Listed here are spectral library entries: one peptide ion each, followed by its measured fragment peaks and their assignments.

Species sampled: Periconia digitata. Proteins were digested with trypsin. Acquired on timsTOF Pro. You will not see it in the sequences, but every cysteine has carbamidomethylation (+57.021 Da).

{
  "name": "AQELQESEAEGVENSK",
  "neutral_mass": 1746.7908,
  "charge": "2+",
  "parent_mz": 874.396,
  "mz_values": [311.163,329.141,442.220,460.198,472.183,477.224,489.210,508.237,570.285,633.315,699.329,711.289,761.372,762.363,786.366,833.396,866.869,876.398,915.399,917.406,955.447,962.430,986.435,1049.455,1178.509,1261.544,1271.575,1306.580,1421.583,1532.720,1534.667,1549.677,1621.661,1728.765,1731.727,1747.786,1748.086,1749.753],
  "intensity_values": [10,42,26,14,22,16,10,15,15,31,18,35,61,14,22,42,19,12,27,10,25,23,20,58,47,99,15,26,11,22,26,15,12,35,115,633,25,999],
  "annotation": ["","b3","b4","y4-NH3","","y4","","","b5","y6","b6","","","y7","b7","y8","","","b8","","","y9","b9","y10","y11","","b12","y12","","","","","","","","precursor","",""]
}
Chance of being right: 0.99

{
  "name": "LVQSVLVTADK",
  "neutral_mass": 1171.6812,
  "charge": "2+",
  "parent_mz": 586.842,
  "mz_values": [341.216,382.240,383.226,396.216,400.255,410.235,416.209,428.247,434.222,485.308,499.316,509.299,515.275,525.282,528.288,533.288,556.790,571.339,577.351,581.562,592.339,610.359,628.358,640.396,646.149,646.372,663.388,666.373,668.306,686.347,727.438,745.439,798.342,814.467,827.450,832.472,845.468,913.583,924.521,926.397,942.519,943.508,960.531,963.556,1019.582,1043.569,1059.598,1154.623,1171.719,1665.704],
  "intensity_values": [15,28,17,14,12,60,12,26,176,11,30,36,11,11,22,185,11,11,15,11,21,41,13,26,10,381,12,18,14,13,11,242,31,29,11,626,22,32,23,14,346,295,999,20,72,11,150,94,29,13],
  "annotation": ["b3","","","","a4","b4-H2O","y4-H2O","b4","y4","","","b5-H2O","y5-H2O","","","y5","","","","","","","y6-H2O","b6","","y6","","","","","","y7","","y8-H2O","","y8","","","","","y9-H2O","y9-NH3","y9","","","","y10","","",""]
}
Chance of being right: 0.99

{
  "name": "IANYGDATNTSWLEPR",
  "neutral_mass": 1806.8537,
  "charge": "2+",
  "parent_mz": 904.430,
  "mz_values": [267.130,272.169,401.210,430.226,456.169,519.247,572.261,586.217,635.282,667.332,672.827,685.347,688.290,700.385,718.277,724.354,742.371,752.173,754.875,771.384,773.860,788.387,790.349,790.434,794.813,800.289,806.466,815.409,823.913,843.424,844.836,847.893,886.376,888.457,897.944,900.182,906.161,906.443,918.168,969.468,985.458,1002.498,1009.544,1037.373,1037.531,1070.528,1078.521,1103.548,1127.543,1174.606,1240.615,1305.651,1342.693,1346.622,1375.973,1398.715,1518.701,1527.752,1536.696,1546.747,1623.733,1789.838,1805.998,1807.845],
  "intensity_values": [19,17,31,16,25,35,24,25,41,53,22,50,28,27,28,14,19,28,21,29,33,37,18,24,19,15,28,22,40,34,27,23,38,22,22,17,19,120,14,77,20,43,15,24,20,44,18,62,66,27,36,14,18,80,22,22,14,58,41,21,61,213,49,999],
  "annotation": ["","y2","y3","","","b5","","","","","","","b7-NH3","y5","","","","","","","","","","","","","","","","","","y15 2+","","y7","","","","","","","y8-NH3","y8","","","","","","y9","","y10","","","","y12","","","b14-H2O","","b14","","y14","","",""]
}
Chance of being right: 0.99

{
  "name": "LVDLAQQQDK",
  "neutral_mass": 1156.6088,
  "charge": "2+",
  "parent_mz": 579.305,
  "mz_values": [210.141,300.148,328.183,342.202,372.173,390.183,399.227,413.269,426.135,441.270,483.223,485.206,500.221,512.297,513.197,517.709,518.252,524.209,540.210,550.309,556.279,569.776,609.246,626.332,628.306,629.285,646.311,654.304,655.325,683.318,700.321,717.348,767.398,768.431,774.358,789.392,799.369,804.422,830.439,853.442,873.431,881.434,890.432,892.451,906.479,917.533,920.456,922.450,928.436,945.460,967.607,969.610,972.505,982.473,1011.460,1019.522,1044.531,1054.517,1077.480,1083.416,1094.519,1140.645,1156.582,1440.681],
  "intensity_values": [12,14,105,15,72,63,18,29,13,13,22,19,17,25,24,17,59,13,14,12,13,28,27,14,29,96,168,14,25,30,22,397,22,60,19,13,44,77,333,13,13,13,19,81,24,20,125,17,112,999,12,17,16,15,24,15,178,13,13,20,17,20,485,13],
  "annotation": ["","","b3","","","","","","","b4","","","","","","","y4","","","","","","","","y5-H2O","y5-NH3","y5","","","","y6-NH3","y6","","b7","","","","","y7","","","","","","","","","","y8-NH3","y8","","","","","","","y9","","","","","","",""]
}
Chance of being right: 0.99